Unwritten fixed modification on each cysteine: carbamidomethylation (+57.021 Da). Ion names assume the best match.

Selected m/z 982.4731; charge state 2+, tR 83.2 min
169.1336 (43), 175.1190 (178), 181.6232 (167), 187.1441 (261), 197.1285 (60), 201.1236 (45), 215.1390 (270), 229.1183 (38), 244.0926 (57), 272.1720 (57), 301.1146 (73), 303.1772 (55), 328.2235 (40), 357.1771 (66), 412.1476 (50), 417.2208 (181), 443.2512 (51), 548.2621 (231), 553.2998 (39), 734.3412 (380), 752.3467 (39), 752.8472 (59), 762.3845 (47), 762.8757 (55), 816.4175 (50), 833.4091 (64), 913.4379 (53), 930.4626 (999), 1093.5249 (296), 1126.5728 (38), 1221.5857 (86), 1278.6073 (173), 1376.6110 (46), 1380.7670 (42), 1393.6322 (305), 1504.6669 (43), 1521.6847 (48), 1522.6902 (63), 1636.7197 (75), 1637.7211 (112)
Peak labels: 175.1190 is y1; 303.1772 is y2; 417.2208 is y3; 548.2621 is y4; 734.3412 is y5; 833.4091 is y6; 930.4626 is y7; 1093.5249 is y8; 1221.5857 is y9; 1278.6073 is y10; 1393.6322 is y11; 1521.6847 is y12; 1636.7197 is y13; 215.1390 is b2; 328.2235 is b3; 443.2512 is b4; 913.4379 is y7-NH3; 1376.6110 is y11-NH3; 1504.6669 is y12-NH3; 197.1285 is b2-H2O; 553.2998 is b5-H2O; 187.1441 is a2; 201.1236 is int LD-CO; 229.1183 is int LD; 244.0926 is int DQ; 301.1146 is int QN[Deamidated]G; 357.1771 is int LDQ; 1522.6902 is y12 13C; 1637.7211 is y13 13C
Sequence: TLLDQN[Deamidated]GQYPVWMNQR (99%)
Modified residues: deamidation on N6 | Chemical formula: C86H130N24O27S | Precursor error: +3.0 ppm | Intensity explained: 87% | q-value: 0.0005 | Organism: Cricetulus griseus | Stretches of unproven order: T1-L2

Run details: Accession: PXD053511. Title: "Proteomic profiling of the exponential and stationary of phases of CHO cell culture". Material from Cricetulus griseus was analysed. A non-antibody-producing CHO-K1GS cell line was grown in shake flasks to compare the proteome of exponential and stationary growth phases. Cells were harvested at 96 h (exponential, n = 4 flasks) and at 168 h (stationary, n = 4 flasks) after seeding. Experimental condition: strain: CHO-K1GS (non-antibody producing); material: cell pellet; medium: CD FortiCHO with 4 mM L-glutamine; treatment: cycloheximide before harvest; dose: 100 µg/ml for 5 min; time: 96 h (exponential phase). The digesting enzyme was trypsin. Instrument = Orbitrap Eclipse; fragmentation = HCD.